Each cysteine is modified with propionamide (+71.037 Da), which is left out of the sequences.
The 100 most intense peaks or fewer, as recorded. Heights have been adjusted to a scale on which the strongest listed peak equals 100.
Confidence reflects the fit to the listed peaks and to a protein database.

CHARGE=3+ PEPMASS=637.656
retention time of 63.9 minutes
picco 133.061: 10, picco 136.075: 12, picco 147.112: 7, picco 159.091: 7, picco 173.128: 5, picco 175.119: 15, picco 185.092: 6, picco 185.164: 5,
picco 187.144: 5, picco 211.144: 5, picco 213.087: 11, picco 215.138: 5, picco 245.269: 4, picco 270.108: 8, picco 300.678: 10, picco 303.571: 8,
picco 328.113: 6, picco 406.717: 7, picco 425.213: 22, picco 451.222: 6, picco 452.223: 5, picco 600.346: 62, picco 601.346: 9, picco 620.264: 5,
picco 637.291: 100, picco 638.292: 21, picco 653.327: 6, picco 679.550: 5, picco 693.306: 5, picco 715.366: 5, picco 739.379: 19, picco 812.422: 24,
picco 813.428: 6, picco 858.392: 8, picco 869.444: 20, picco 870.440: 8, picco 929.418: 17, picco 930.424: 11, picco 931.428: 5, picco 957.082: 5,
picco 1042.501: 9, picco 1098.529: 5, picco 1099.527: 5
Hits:
1) AGGHGPFSFALGPN(deam)PTVQR - 90%
Formula: C86H127N25O25; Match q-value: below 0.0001; Protein's organism: Bos taurus
Matched peaks: 600.346 (y5) | 812.422 (y7) | 869.444 (y8) | 929.418 (b10) | 175.119 (y1) | 213.087 (PN(deam) internal) | 930.424 (b10 isotope) | 300.678 (y5^2+) | 601.346 (y5 isotope) | 1042.501 (b11) | 270.108 (GPN(deam) internal) | 870.440 (y8 isotope) | 858.392 (b9) | 406.717 (y7^2+) | 813.428 (y7 isotope) | 185.092 (PN(deam)-28 internal) | 1099.527 (b12) | 715.366 (y6) | 931.428 (b10 2nd isotope) | 693.306 (b8-18)

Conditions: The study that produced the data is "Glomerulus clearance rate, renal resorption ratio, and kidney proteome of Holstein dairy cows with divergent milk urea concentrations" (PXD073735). The biological material was derived from Bos taurus. The sample: strain: German Holstein; material: kidney cortex and medulla; medium: total mixed ration, 15% crude protein. The sample was digested using trypsin. Which instrument? Q Exactive HF.